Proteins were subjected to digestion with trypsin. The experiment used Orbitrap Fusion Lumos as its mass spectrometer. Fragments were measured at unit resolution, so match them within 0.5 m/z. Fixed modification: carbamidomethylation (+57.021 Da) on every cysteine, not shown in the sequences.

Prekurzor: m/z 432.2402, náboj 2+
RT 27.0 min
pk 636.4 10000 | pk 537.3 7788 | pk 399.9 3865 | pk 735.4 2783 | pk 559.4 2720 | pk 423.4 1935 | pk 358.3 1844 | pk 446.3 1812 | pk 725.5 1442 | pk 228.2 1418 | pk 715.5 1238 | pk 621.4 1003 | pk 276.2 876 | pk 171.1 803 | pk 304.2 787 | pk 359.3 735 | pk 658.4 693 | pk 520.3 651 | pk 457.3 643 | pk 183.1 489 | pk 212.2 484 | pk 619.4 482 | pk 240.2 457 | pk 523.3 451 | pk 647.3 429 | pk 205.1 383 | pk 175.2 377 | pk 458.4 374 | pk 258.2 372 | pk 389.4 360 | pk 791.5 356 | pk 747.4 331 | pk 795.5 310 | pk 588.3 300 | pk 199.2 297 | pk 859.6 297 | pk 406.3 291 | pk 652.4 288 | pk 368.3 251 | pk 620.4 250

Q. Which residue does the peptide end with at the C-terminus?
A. Arginine (R).

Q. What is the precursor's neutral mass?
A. The m/z less the proton mass (1.00728), all multiplied by 2, is 862.466 Da.

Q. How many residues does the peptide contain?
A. Residue count: 8.

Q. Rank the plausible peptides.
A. GAVVNFTR
Posterior probability: 0.99
Other possibilities: none

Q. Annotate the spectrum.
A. 175.2: y1; 228.2: b3; 258.2: y2-H2O; 276.2: y2; 368.3: y6++; 406.3: y3-NH3; 520.3: y4-NH3; 537.3: y4; 588.3: b6; 619.4: y5-NH3; 620.4: y5-NH3 iso1; 636.4: y5; 735.4: y6

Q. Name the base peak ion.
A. Peak at m/z 636.4, assigned y5: the last 5 residues (VNFTR), charge 1+.

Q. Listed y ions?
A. y1, y2, y4, y5 and y6.